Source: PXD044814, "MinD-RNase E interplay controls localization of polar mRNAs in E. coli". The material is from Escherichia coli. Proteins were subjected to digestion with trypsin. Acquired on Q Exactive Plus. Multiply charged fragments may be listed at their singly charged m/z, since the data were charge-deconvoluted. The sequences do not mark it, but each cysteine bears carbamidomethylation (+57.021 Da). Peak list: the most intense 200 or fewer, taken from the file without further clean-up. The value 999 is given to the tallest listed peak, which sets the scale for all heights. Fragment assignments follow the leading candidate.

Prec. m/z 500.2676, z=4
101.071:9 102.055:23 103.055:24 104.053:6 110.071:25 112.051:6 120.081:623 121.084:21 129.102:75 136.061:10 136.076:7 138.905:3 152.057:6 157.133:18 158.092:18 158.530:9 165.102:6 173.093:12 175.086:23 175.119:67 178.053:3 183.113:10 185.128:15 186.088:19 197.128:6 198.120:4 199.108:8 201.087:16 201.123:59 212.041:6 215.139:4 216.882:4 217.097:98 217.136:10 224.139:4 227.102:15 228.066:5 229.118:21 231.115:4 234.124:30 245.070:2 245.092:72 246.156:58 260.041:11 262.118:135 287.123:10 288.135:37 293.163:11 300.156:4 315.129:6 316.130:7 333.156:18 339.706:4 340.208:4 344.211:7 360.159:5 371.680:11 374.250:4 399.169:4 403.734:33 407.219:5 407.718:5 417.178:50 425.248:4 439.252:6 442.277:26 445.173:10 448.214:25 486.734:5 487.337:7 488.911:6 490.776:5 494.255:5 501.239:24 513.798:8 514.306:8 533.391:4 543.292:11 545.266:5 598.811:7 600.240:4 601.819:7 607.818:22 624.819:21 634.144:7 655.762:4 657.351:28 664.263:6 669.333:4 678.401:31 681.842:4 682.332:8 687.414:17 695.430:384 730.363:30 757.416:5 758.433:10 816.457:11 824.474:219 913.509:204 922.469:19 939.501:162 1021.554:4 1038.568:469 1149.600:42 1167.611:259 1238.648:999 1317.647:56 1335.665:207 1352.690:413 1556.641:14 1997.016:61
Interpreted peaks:
- y1 +R, 175.119
- y2 +A, 246.156
- y3 +K, 374.250
- y4 +I, 487.337
- y6 +AE, 687.414
- y6++, 344.211
- y7 +E, 816.457
- y8 +P, 913.509
- y9++ +I, 513.798
- b6++, 371.680
- b8++ +VM, 486.734
- y1-NH3, 158.092
- b9-CH4SO, 1021.554
- immonium E, 102.055
- immonium M, 104.053
- immonium H, 110.071
Best candidate: M[+15.9949]KHTVEVMIPEAEIKAR
Estimated confidence: 0.65
Could also be: MKHTVEVM[+15.9949]IPEAEIKAR - 0.25
From protein: Hypoxanthine phosphoribosyltransferase (hpt, P0A9M2)
Position in protein: 1-17
Taxon: Escherichia coli